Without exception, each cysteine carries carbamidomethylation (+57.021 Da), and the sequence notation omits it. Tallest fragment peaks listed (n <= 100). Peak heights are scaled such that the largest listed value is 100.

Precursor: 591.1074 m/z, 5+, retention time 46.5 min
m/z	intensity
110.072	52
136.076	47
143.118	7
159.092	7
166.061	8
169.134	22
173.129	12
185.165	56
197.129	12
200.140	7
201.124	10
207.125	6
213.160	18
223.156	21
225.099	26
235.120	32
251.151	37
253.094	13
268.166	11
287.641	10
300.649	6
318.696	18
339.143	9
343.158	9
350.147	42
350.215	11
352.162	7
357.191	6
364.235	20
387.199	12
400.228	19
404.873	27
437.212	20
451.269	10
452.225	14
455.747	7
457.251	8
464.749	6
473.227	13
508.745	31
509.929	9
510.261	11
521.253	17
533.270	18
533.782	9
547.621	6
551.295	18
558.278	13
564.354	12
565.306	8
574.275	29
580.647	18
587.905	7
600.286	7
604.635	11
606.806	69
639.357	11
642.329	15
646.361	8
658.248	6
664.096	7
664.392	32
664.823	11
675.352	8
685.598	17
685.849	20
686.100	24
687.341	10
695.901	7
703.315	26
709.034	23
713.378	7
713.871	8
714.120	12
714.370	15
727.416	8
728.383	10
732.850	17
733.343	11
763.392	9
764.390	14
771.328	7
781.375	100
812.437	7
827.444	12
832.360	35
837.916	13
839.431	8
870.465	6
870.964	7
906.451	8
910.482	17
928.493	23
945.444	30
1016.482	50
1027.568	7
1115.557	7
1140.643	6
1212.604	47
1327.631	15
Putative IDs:
1. VLSHNLYTVLHIPHDPVALEEHFRD 0.99
PTMs: none
Formula: C135H203N37O38
Monoisotopic mass: 2950.5090 Da
Bond coverage: 19 of 24
Protein: Differentially expressed in FDCP 6 homolog (DEF6, Q9H4E7)
Residues: 33-57
Protein's organism: Homo sapiens
Observed mass: 2950.501 Da
Fragment ions: 110.072 is imm(H); 136.076 is imm(Y); 169.134 is PV-28 internal; 173.129 is LS-28 internal; 185.165 is a2; 197.129 is PV internal; 201.124 is LS internal; 207.125 is PH-28 internal; 213.160 is b2; 223.156 is LH-28 internal; 225.099 is SH internal; 235.120 is PH internal; 251.151 is LH internal; 253.094 is HD internal; 268.166 is PVA internal; 287.641 is y4(2+); 339.143 is SHN internal; 343.158 is y5-18(2+); 350.147 is PHD internal; 352.162 is y5(2+); 364.235 is LHI internal; 404.873 is y10(3+); 437.212 is y3; 451.269 is TVLH internal; 452.225 is LSHN internal; 455.747 is b8-18(2+); 464.749 is b8(2+); 473.227 is y7(2+); 508.745 is y8(2+); 521.253 is y13(3+); 551.295 is b5; 558.278 is y9(2+); 574.275 is y4; 580.647 is b15(3+); 604.635 is y15(3+); 606.806 is y10(2+); 639.357 is b11(2+); 642.329 is y16(3+); 675.352 is y17(3+); 695.901 is b12(2+); 703.315 is y5; 709.034 is y18(3+); 732.850 is y12(2+); 763.392 is y19(3+); 781.375 is y13(2+); 827.444 is b7; 832.360 is y6; 837.916 is y14(2+); 870.465 is b15(2+); 870.964 is b15(2+) isotope; 906.451 is y15(2+); 910.482 is b8-18; 928.493 is b8; 945.444 is y7; 1016.482 is y8; 1027.568 is b9; 1115.557 is y9; 1140.643 is b10; 1212.604 is y10; 1327.631 is y11

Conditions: Derived from Homo sapiens. The fragments were produced by HCD.